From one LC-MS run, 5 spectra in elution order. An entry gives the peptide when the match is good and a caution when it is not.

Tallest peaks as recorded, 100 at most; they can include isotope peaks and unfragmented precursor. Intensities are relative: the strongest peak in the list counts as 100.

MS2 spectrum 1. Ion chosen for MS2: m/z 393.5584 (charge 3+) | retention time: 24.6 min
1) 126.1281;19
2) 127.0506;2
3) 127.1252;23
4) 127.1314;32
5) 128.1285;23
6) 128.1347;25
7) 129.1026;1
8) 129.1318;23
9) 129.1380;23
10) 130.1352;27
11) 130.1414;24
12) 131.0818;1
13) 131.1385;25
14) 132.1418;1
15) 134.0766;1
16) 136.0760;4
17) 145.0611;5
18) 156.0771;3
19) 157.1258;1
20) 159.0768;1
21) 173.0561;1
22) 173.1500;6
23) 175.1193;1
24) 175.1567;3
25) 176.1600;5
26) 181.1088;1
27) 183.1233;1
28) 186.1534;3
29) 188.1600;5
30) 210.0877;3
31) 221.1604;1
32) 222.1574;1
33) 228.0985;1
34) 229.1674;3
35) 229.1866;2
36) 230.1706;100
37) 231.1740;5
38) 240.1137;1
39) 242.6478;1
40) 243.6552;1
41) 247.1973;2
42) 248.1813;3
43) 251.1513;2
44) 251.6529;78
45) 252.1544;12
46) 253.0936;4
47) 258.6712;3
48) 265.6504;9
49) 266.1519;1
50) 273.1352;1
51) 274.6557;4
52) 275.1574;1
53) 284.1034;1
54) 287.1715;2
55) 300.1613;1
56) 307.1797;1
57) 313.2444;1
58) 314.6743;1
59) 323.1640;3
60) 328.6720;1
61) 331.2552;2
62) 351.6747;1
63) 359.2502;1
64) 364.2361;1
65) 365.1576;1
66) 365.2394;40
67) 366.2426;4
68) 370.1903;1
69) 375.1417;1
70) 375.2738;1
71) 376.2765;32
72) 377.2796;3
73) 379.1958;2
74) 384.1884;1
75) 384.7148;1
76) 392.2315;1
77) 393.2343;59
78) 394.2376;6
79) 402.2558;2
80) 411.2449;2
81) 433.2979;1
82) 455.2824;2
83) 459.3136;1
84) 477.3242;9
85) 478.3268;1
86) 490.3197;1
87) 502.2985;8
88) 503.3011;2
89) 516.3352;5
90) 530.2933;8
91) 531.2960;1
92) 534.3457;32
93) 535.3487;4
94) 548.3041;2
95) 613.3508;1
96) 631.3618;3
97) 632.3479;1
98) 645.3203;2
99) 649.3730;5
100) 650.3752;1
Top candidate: (+229.16)-MAS(-18.01)GSGTK(+229.16), 15% or (+229.16)-MASGS(-18.01)GTK(+229.16), 10%
Assigned peaks, taking the likeliest candidate:
  126.1281 tag reporter
  127.1252 tag reporter
  127.1314 tag reporter
  128.1285 tag reporter
  128.1347 tag reporter
  129.1318 tag reporter
  129.1380 tag reporter
  130.1352 tag reporter
  130.1414 tag reporter
  131.1385 tag reporter
  132.1418 tag reporter isotope
  230.1706 intact tag
  231.1740 intact tag isotope
  258.6712 y3-H2O(2+)
  359.2502 y1-NH3
  376.2765 y1
  377.2796 y1 isotope
  459.3136 y2-H2O
  477.3242 y2
  478.3268 y2 isotope
  516.3352 y3-H2O
  534.3457 y3
  535.3487 y3 isotope
  645.3203 b5

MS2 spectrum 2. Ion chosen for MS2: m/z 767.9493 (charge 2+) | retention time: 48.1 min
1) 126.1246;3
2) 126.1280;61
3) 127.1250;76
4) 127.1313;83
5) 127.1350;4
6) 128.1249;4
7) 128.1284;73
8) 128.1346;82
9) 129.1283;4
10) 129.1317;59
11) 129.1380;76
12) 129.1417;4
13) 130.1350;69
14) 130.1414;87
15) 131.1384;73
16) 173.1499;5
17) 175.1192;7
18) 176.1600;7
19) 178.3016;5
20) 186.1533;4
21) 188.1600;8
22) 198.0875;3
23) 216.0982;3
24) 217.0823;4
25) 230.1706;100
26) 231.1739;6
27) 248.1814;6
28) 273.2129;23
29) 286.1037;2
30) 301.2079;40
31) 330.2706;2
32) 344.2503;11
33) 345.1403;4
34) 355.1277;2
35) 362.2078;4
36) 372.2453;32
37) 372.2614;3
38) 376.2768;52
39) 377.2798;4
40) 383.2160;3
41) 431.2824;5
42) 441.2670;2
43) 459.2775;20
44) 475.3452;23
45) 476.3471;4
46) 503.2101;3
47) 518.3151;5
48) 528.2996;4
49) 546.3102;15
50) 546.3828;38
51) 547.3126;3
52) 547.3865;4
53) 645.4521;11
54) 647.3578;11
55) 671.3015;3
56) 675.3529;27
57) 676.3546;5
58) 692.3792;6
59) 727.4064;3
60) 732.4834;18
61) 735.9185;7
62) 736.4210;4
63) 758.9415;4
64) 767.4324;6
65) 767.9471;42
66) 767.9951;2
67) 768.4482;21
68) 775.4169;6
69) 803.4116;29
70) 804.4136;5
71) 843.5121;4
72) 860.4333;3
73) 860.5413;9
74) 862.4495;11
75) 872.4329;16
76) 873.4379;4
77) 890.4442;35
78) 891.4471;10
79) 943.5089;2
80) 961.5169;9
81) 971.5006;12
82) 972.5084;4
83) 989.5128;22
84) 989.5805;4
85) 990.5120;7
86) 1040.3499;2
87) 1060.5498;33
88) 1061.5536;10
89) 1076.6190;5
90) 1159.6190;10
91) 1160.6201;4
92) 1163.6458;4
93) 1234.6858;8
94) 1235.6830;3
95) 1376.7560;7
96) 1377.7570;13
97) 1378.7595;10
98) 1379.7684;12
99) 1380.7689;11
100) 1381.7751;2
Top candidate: (+229.16)-AASSEQSVAVK(+229.16), 99%
Explained intensity: 91%
Bond coverage: 10 of 10
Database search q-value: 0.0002
Source protein: Brain acid soluble protein 1 (Basp1, Q91XV3)
Termini: one end was not made by the enzyme
Assigned peaks:
  126.1246 tag reporter
  126.1280 tag reporter
  127.1250 tag reporter
  127.1313 tag reporter
  127.1350 tag reporter
  128.1249 tag reporter
  128.1284 tag reporter
  128.1346 tag reporter
  129.1283 tag reporter
  129.1317 tag reporter
  129.1380 tag reporter
  129.1417 tag reporter
  130.1350 tag reporter
  130.1414 tag reporter
  131.1384 tag reporter
  198.0875 int QS-H2O
  216.0982 int QS
  217.0823 int SE
  230.1706 intact tag
  231.1739 intact tag isotope
  273.2129 a1
  301.2079 b1
  344.2503 a2
  345.1403 int SEQ
  372.2453 b2
  376.2768 y1
  377.2798 y1 isotope
  431.2824 a3
  441.2670 b3-H2O
  459.2775 b3
  475.3452 y2
  476.3471 y2 isotope
  518.3151 a4
  528.2996 b4-H2O
  546.3102 b4
  546.3828 y3
  547.3126 b4 isotope
  547.3865 y3 isotope
  645.4521 y4
  647.3578 a5
  675.3529 b5
  676.3546 b5 isotope
  732.4834 y5
  758.9415 parent-H2O(2+)
  767.9471 parent(2+)
  768.4482 parent(2+) isotope
  775.4169 a6
  803.4116 b6
  804.4136 b6 isotope
  843.5121 y6-NH3
  860.5413 y6
  862.4495 a7
  872.4329 b7-H2O
  873.4379 b7-H2O isotope
  890.4442 b7
  891.4471 b7 isotope
  961.5169 a8
  971.5006 b8-H2O
  972.5084 b8-H2O isotope
  989.5128 b8
  989.5805 y7
  990.5120 b8 isotope
  1060.5498 b9
  1061.5536 b9 isotope
  1076.6190 y8
  1159.6190 b10
  1160.6201 b10 isotope
  1163.6458 y9
  1234.6858 y10
  1235.6830 y10 isotope

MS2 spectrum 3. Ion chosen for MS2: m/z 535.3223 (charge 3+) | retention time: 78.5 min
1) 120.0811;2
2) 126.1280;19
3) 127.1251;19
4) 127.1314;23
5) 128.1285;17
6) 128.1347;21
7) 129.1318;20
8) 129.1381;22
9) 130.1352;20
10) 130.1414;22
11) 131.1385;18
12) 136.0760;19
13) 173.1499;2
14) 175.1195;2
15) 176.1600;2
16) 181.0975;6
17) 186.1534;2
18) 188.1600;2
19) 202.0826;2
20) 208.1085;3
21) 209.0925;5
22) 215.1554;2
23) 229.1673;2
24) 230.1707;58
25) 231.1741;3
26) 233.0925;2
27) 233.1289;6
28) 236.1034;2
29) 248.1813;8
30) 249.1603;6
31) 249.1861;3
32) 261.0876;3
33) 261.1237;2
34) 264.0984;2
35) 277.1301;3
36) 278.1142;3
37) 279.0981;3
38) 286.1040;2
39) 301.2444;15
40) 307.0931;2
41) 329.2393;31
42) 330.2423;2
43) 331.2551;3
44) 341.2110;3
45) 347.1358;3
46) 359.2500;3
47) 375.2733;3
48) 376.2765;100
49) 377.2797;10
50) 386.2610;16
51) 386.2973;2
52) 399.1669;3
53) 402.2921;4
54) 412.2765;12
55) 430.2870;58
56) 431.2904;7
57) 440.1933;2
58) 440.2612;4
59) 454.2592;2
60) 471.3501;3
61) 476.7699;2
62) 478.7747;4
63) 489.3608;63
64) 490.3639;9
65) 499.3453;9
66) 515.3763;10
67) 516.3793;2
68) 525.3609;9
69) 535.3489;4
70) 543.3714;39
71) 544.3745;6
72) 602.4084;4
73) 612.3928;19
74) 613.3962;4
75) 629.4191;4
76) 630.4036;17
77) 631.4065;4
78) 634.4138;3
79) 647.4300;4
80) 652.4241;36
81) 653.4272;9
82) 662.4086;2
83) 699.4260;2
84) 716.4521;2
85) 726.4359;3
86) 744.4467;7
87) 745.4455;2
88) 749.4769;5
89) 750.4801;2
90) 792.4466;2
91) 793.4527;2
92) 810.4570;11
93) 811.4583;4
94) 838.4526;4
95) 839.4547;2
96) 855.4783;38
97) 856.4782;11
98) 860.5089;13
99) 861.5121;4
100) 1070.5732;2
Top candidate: (+229.16)-VTLSNQ(-17.03)PYIK(+229.16), 75%
Assigned peaks:
  126.1280 tag reporter
  127.1251 tag reporter
  127.1314 tag reporter
  128.1285 tag reporter
  128.1347 tag reporter
  129.1318 tag reporter
  129.1381 tag reporter
  130.1352 tag reporter
  130.1414 tag reporter
  131.1385 tag reporter
  136.0760 imm. Y
  181.0975 int Q(-17.03)P-CO
  202.0826 int SN
  209.0925 int Q(-17.03)P
  230.1707 intact tag
  231.1741 intact tag isotope
  233.1289 int PY-CO
  261.1237 int PY
  301.2444 a1
  329.2393 b1
  330.2423 b1 isotope
  359.2500 y1-NH3
  376.2765 y1
  377.2797 y1 isotope
  402.2921 a2
  412.2765 b2-H2O
  430.2870 b2
  431.2904 b2 isotope
  471.3501 y2-H2O
  489.3608 y2
  490.3639 y2 isotope
  515.3763 a3
  516.3793 a3 isotope
  525.3609 b3-H2O
  543.3714 b3
  544.3745 b3 isotope
  602.4084 a4
  612.3928 b4-H2O
  613.3962 b4-H2O isotope
  630.4036 b4
  631.4065 b4 isotope
  634.4138 y3-H2O
  652.4241 y3
  653.4272 y3 isotope
  716.4521 a5
  726.4359 b5-H2O
  744.4467 b5
  745.4455 b5 isotope
  749.4769 y4
  750.4801 y4 isotope
  838.4526 b6-NH3
  839.4547 b6-NH3 isotope
  855.4783 b6
  856.4782 b6 isotope
  860.5089 y5
  861.5121 y5 isotope

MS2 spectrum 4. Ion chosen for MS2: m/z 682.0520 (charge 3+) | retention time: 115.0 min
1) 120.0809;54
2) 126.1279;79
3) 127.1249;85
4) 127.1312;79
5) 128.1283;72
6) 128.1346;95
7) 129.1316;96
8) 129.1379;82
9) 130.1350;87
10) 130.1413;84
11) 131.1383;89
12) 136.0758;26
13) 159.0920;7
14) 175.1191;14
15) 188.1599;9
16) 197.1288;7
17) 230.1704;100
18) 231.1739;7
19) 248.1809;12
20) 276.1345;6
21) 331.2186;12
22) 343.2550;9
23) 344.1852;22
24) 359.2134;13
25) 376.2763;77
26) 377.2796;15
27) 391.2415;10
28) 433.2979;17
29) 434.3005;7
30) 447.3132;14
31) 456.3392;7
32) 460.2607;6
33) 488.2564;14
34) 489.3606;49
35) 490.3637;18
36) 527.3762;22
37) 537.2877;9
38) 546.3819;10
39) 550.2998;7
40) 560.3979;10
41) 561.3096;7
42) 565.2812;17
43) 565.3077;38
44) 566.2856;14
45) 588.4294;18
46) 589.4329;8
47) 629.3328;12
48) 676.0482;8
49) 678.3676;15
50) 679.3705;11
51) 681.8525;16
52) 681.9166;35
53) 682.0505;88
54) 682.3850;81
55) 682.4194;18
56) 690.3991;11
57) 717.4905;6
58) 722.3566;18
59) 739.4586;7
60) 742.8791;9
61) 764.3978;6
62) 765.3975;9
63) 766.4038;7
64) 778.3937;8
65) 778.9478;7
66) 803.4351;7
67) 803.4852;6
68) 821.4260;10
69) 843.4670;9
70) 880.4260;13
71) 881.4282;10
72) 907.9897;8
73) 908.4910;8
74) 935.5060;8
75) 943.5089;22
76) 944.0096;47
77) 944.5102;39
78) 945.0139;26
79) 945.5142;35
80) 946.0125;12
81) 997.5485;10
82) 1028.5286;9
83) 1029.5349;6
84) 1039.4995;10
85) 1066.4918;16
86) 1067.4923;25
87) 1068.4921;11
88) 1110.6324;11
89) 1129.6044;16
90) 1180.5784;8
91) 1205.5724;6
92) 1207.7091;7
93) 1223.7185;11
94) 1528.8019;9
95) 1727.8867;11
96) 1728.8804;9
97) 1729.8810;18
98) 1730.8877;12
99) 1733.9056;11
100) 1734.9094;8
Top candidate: (+229.16)-EEYAVLISEAQAIK(+229.16) with a sodium ion in place of a proton (+21.982 Da); the site is not settled, 90%
Source protein: Cytoplasmic dynein 1 heavy chain 1 (Dync1h1, Q9JHU4)
Assigned peaks:
  126.1279 tag reporter
  127.1249 tag reporter
  127.1312 tag reporter
  128.1283 tag reporter
  128.1346 tag reporter
  129.1316 tag reporter
  129.1379 tag reporter
  130.1350 tag reporter
  130.1413 tag reporter
  131.1383 tag reporter
  136.0758 imm. Y
  230.1704 intact tag
  231.1739 intact tag isotope
  331.2186 a1
  359.2134 b1
  376.2763 y1
  377.2796 y1 isotope
  460.2607 a2
  488.2564 b2
  489.3606 y2
  490.3637 y2 isotope
  560.3979 y3
  676.0482 parent-H2O(3+)
  682.0505 parent(3+)
  682.3850 parent(3+) isotope
  722.3566 b4
  778.9478 y12(2+)
  821.4260 b5
  843.4670 y13(2+)
  997.5485 y7
  1110.6324 y8
  1223.7185 y9

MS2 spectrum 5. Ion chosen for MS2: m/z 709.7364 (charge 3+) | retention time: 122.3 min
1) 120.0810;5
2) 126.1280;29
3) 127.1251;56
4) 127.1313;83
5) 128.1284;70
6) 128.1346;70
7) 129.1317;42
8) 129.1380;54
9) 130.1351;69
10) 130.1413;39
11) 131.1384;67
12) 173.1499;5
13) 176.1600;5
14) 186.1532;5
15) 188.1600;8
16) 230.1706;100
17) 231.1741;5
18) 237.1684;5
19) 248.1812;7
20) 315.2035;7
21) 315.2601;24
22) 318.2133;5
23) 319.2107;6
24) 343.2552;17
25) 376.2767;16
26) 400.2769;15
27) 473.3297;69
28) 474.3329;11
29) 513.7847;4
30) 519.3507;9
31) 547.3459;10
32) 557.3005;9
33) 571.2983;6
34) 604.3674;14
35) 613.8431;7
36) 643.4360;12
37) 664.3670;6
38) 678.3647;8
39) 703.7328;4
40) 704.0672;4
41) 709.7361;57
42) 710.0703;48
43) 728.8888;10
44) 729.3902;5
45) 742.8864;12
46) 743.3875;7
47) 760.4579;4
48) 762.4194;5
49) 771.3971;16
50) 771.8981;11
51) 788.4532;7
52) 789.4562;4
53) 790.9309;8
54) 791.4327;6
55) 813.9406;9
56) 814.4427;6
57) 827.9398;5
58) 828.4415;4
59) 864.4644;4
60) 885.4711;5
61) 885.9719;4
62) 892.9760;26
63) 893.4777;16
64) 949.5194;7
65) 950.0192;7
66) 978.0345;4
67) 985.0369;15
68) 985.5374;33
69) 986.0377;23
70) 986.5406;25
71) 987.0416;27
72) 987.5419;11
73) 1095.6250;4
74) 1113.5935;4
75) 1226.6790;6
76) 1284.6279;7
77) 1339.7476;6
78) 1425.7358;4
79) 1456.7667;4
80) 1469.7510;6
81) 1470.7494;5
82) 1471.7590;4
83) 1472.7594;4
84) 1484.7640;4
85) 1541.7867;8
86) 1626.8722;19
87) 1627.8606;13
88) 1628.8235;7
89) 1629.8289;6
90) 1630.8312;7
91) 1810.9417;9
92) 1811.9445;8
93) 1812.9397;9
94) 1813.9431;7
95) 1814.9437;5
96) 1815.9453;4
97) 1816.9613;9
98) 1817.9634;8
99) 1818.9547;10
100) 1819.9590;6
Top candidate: no confident match

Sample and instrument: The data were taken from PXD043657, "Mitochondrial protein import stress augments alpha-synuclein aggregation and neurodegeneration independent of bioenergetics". Taxonomy: Mus musculus. Triton X-100 insoluble spinal cord fraction, EasyPep trypsin/Lys-C digestion, TMT labelling, pooled, high-pH reversed-phase fractionation into 8 fractions, 135 min nanoLC gradient, Orbitrap Fusion Lumos, MS2 at 50k resolution. The sample: material: spinal cord, Triton X-100 insoluble fraction; extract: 0.5% Triton X-100 insoluble fraction. The proteins had been digested by trypsin. Instrument of acquisition: Orbitrap Fusion Lumos.